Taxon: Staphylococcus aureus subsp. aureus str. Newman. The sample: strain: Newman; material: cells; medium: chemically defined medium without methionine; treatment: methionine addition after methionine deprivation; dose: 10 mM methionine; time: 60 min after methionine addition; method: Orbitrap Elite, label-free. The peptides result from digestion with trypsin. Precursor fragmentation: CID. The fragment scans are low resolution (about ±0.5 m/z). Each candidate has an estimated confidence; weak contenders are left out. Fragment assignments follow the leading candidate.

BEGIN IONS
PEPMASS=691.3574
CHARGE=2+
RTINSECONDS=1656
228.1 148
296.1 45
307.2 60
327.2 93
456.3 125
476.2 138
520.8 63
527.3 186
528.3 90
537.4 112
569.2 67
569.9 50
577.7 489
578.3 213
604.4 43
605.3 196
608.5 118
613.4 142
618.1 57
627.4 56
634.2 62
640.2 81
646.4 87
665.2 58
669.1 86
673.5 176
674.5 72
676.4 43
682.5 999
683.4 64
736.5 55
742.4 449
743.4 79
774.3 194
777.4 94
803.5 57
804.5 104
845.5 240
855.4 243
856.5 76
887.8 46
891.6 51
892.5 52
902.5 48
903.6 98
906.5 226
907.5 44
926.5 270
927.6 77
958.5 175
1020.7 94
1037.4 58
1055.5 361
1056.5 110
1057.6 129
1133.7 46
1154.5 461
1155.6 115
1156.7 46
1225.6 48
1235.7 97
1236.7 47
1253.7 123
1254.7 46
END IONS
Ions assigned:
228.1,b2+
327.2,b3+
456.3,b4+
476.2,y4+
527.3,b5+
577.7,y10++
604.4,y11-H2O++
605.3,y5+
613.4,y11++
640.2,b6+
682.5,prec-H2O++
742.4,y6+
743.4,y6+ isotope
777.4,b7+
855.4,y7+
856.5,y7+ isotope
906.5,b8+
907.5,b8+ isotope
926.5,y8+
927.6,y8+ isotope
1037.4,y9-H2O+
1055.5,y9+
1056.5,y9+ isotope
1154.5,y10+
1155.6,y10+ isotope
1225.6,y11+
1235.7,b11+
1236.7,b11+ isotope
Shortlist:
- [+57.0215]-VAVEALHENSQK	0.85
Mods: carbamidomethylation on the N-terminus | Formula: C58H96N18O21 | Bonds covered: 9 of 11 | Precursor neutral mass: 1380.700 Da